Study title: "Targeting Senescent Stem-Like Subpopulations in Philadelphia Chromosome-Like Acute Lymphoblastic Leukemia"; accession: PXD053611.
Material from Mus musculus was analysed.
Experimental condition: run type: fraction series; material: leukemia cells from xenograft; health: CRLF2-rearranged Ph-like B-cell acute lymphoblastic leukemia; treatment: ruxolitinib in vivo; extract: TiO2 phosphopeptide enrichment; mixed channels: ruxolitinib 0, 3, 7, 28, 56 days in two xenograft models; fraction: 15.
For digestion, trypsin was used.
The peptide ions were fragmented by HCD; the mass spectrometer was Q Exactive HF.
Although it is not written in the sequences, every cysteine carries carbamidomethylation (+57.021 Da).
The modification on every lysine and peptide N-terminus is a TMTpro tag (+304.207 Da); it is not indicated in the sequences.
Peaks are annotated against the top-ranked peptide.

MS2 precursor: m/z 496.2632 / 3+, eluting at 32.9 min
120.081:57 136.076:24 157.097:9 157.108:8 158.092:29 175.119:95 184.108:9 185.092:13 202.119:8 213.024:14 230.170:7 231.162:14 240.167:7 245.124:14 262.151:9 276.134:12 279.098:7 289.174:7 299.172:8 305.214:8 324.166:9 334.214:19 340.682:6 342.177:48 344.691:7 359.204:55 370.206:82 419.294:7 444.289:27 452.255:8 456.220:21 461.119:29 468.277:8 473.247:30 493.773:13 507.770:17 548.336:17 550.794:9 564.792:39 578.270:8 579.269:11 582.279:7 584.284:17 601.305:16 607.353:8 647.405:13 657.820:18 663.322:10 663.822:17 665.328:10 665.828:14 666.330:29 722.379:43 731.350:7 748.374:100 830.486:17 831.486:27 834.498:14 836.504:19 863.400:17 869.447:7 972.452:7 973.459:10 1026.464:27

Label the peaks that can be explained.
120.08 (imm F), 136.08 (imm Y), 157.10 (internal-PS-CO), 157.11 (y1-H2O), 158.09 (y1-NH3), 175.12 (y1), 185.09 (internal-PS), 231.16 (b1++), 245.12 (y2-NH3), 262.15 (y2), 276.13 (internal-FQ), 279.10 (internal-YD), 305.21 (cleaved tag), 342.18 (y3-NH3), 359.20 (y3), 370.21 (b3++), 456.22 (y4-NH3), 473.25 (y4), 507.77 (b5++), 564.79 (b6++), 584.28 (y5-NH3), 601.31 (y5), 607.35 (b2-NH3), 722.38 (b3-NH3), 731.35 (y6-NH3), 748.37 (y6), 863.40 (y7), 869.45 (b4-NH3), 1026.46 (y8)

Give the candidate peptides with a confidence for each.
RYDFQNPSR
Certainty: near certain
Close rivals: n/a

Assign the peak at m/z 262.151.
Peak at m/z 262.151, assigned y2: the last 2 residues (SR), charge 1+.

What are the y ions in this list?
y1, y2, y3, y4, y5, y6, y7 and y8.

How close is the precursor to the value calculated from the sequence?
Calculation gives m/z 496.2622, hence an error of +1.9 ppm.